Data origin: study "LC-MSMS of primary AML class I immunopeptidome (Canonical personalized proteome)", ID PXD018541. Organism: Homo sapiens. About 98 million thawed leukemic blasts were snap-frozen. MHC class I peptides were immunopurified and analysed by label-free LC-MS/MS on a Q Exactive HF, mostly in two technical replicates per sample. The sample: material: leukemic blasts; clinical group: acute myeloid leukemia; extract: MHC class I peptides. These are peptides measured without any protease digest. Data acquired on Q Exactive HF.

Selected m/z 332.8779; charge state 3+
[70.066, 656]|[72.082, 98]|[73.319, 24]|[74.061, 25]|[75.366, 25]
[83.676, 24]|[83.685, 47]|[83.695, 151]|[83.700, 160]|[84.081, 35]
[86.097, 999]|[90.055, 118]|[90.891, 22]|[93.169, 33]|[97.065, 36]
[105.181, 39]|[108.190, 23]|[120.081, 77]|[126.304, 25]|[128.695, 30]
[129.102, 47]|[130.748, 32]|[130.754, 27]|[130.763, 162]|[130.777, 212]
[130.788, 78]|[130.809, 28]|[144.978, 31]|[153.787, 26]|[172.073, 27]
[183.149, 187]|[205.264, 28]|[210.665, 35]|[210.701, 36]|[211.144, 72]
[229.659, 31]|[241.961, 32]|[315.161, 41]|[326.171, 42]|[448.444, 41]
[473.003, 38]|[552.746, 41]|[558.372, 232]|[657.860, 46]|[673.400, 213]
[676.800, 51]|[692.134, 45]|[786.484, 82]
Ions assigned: P immonium at 70.07, K-NH3 immonium at 84.08, L/I immonium at 86.10, y1+ at 90.06, a2+ at 183.15, b2+ at 211.14, int. PLD at 326.17, y5+ at 558.37, y6+ at 673.40, y7+ at 786.48
Sequences that fit: {"IPLDKRLAA": "high, 98%"}
Modified residues: none
Chemical formula: C45H81N13O12
Calculated mass: 995.6128 Da
Intensity explained: 57%
Measured neutral mass: 995.612 Da
Residues the ladder does not order: I1-P2, K5-A8